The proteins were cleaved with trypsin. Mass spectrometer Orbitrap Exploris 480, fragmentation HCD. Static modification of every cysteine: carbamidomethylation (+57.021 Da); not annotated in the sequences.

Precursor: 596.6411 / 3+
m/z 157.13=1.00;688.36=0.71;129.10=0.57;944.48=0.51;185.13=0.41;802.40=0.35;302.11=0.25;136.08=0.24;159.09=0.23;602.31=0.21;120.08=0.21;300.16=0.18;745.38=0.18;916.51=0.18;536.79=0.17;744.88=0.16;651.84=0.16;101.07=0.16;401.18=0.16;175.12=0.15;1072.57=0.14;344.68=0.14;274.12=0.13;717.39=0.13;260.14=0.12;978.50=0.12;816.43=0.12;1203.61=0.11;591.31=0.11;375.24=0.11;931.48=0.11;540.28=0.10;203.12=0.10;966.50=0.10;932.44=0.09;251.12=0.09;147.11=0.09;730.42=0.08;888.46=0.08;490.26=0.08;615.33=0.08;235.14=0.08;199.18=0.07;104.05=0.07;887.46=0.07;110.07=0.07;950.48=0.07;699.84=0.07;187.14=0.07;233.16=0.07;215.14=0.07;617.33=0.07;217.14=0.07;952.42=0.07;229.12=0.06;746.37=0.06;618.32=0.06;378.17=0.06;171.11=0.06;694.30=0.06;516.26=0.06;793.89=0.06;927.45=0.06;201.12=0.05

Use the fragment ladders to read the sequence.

A neutral mass of 1786.901 Da follows from the precursor at m/z 596.6411 with charge 3+.

The y ions, taken from the C-terminus, build up from water plus a proton (19.018):
y1 175.12: +156.10 = R
y3 375.24: +200.12 = a gap (could be L/I + S, or T + V, in either order)
y4 490.26: +115.02 = D
y5 591.31: +101.05 = T
y6 688.36: +97.05 = P
y7 816.43: +128.07 = Q
y8 887.46: +71.03 = A
y9 944.48: +57.02 = G
y10 1072.57: +128.09 = K
y11 1203.61: +131.04 = M
Remainder from the last y ion to MH+: 584.30 = an unread stretch

Here is the b series, read from the N-terminus and starting from a proton (1.007):
b2 185.13: +184.12 = a gap (could be A + L/I, in either order)
b3 300.16: +115.03 = D

The complement of y 1203.61 lies 285.15 from b 300.16: a gap (could be E + R, or V + W, in either order)

Combined: <184.12>D<285.15>MKGAQPTD<200.12>R. These steps give only the mass of each gap.

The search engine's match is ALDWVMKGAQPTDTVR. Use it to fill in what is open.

184.12: AL, 184.121 by calculation
285.15: WV, 285.148 by calculation
200.12: TV, 200.116 by calculation
Calculated mass 1786.904 Da; observed 1786.901 Da.

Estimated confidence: 99%
Identified fragments: 175.12: y1, 375.24: y3, 490.26: y4, 591.31: y5, 688.36: y6, 344.68: y6(2+), 816.43: y7, 887.46: y8, 944.48: y9, 1072.57: y10, 536.79: y10(2+), 1203.61: y11, 602.31: y11(2+), 651.84: y12(2+), 744.88: y13(2+), 802.40: y14(2+), 185.13: b2, 300.16: b3, 927.45: y9-17, 793.89: y14-17(2+), 157.13: a2, 201.12: internal TV, 229.12: internal LD, 260.14: internal MK, 274.12: internal DW-28, 302.11: internal DW, 401.18: internal DWV, 101.07: imm(Q), 104.05: imm(M), 159.09: imm(W), 745.38: y13(2+) 13C